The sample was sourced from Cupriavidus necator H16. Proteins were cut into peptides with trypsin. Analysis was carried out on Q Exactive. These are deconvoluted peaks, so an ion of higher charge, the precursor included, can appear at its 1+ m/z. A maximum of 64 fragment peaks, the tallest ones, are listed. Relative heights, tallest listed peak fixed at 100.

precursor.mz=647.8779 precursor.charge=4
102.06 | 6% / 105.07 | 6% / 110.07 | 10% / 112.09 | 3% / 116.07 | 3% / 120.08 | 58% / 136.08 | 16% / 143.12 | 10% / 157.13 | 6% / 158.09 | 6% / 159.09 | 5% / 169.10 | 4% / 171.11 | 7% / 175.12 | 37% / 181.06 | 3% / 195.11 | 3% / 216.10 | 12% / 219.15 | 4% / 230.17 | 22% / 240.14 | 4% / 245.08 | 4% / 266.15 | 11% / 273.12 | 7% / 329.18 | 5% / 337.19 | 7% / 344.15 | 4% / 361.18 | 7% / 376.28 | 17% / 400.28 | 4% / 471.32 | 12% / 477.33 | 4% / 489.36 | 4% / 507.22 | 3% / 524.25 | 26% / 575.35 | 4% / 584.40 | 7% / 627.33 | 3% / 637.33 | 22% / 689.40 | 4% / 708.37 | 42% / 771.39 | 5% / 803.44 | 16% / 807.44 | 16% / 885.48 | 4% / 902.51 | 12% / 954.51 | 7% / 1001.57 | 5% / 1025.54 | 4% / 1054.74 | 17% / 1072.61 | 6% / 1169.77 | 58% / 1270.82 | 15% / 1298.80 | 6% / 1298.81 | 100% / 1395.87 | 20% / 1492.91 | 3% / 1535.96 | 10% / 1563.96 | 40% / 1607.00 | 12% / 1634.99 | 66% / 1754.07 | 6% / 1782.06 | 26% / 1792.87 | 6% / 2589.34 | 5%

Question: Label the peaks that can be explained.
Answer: y1 175.12, y3 361.18, y4 524.25, y5 637.33, y6 708.37, y7 807.44, y8 954.51, y9 1025.54, b2 400.28, b3 471.32, b4 584.40, b6 1054.74, b7 1169.77, b8 1298.80, b9 1395.87, b10 1492.91, b11 1563.96, b12 1634.99, b13 1782.06, y1-17 158.09, y2-17 273.12, y4-17 507.22, a8 1270.82, a11 1535.96, a12 1607.00, a13 1754.07, VA-28 internal 143.12, PA internal 169.10, VA internal 171.11, PP internal 195.11, PAA internal 240.14, DE internal 245.08, PPA internal 266.15, PPAA internal 337.19, Imm-E 102.06, Imm-R-17 112.09, Imm-F 120.08, Imm-Y 136.08, tag ion 230.17

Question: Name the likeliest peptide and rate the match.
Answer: [TMT6plex]-GLALLK[TMT6plex]DEPPAAFVALYADR (prob. 99%)

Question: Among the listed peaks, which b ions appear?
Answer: b2, b3, b4, b6, b7, b8, b9, b10, b11, b12 and b13.

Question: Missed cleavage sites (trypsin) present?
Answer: 1; cleavage was missed after K6.